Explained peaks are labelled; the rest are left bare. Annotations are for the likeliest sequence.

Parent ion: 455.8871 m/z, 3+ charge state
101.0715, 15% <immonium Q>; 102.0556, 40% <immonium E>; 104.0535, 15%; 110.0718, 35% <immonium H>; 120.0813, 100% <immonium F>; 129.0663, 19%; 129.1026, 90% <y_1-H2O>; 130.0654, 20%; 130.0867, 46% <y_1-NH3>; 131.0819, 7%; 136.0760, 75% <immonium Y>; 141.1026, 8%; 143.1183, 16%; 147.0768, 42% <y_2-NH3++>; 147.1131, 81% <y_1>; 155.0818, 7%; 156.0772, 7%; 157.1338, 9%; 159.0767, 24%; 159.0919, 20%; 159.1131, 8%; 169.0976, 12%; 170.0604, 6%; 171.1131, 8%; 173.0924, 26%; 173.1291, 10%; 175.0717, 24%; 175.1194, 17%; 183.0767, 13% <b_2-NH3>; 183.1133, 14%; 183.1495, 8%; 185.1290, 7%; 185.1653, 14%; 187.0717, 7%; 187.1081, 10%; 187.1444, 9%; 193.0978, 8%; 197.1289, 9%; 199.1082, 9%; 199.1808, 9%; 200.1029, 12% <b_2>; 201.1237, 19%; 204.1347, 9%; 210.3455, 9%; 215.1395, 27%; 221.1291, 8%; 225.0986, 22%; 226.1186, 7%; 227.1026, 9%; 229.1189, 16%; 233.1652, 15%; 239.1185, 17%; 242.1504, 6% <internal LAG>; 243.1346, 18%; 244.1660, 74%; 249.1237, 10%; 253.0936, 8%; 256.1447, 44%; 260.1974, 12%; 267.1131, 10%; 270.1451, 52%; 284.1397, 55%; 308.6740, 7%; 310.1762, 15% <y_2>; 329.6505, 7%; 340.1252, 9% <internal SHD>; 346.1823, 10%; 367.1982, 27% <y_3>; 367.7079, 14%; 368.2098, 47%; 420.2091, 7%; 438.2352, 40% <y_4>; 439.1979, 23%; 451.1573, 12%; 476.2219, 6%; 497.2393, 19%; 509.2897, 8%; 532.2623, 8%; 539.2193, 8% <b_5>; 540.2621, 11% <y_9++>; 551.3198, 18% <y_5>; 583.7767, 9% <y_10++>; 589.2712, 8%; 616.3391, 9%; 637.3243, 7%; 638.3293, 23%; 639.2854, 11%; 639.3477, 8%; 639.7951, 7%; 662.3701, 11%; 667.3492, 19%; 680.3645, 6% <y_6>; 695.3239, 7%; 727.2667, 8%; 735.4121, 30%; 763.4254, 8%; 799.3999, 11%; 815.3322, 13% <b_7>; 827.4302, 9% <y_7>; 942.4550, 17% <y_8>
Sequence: AQSHDFELAGYK (very strong)
Modified residues: none
Formula: C61H88N16O20
Monoisotopic mass: 1364.6361 Da
Precursor mass error: +2.5 ppm
Explained intensity: 39%
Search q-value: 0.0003
Measured neutral mass: 1364.639 Da
Termini: one end was not made by the enzyme
Order not fixed by the main ion series: A1-Q2

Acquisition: The sample is from Actinia fragacea. Sample conditions: extract: SDT buffer protein extract, trypsin digest. Digestion enzyme: trypsin. Precursors were fragmented using HCD; instrument: Q Exactive HF.